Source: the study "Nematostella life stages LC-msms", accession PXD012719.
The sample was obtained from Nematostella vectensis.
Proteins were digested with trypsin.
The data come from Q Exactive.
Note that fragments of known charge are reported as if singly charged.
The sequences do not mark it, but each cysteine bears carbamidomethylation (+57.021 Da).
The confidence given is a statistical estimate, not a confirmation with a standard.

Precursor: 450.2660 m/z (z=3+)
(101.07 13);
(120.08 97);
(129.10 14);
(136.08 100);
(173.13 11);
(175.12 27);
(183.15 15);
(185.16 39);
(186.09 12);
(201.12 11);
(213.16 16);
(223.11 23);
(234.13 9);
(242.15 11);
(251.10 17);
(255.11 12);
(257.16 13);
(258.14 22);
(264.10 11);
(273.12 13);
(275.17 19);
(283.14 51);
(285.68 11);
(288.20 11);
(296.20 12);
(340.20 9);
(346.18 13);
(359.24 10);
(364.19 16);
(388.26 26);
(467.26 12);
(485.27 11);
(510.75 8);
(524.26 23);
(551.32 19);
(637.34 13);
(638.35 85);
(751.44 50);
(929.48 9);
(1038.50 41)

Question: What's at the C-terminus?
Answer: Lysine, i.e. K.

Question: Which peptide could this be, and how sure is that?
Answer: LVGQSIISYLQK (99%)

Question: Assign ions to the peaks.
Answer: imm. Y = 136.08; y5 = 638.35; y6 = 751.44; a2 = 185.16; y3 = 388.26; internal-SY-CO = 223.11; y2-NH3 = 258.14; y2 = 275.17; y4 = 551.32; internal-SY = 251.10; b2 = 213.16; internal-ISY = 364.19; y1-H2O = 129.10; internal-GQS = 273.12; imm. Q = 101.07; y2-H2O = 257.16; internal-ISY-H2O = 346.18; internal-GQ = 186.09; b5-H2O = 467.26; internal-GQS-H2O = 255.11; internal-LQ = 242.15; b5 = 485.27; internal-SI-CO = 173.13; internal-SI = 201.12

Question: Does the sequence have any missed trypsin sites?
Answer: It has none.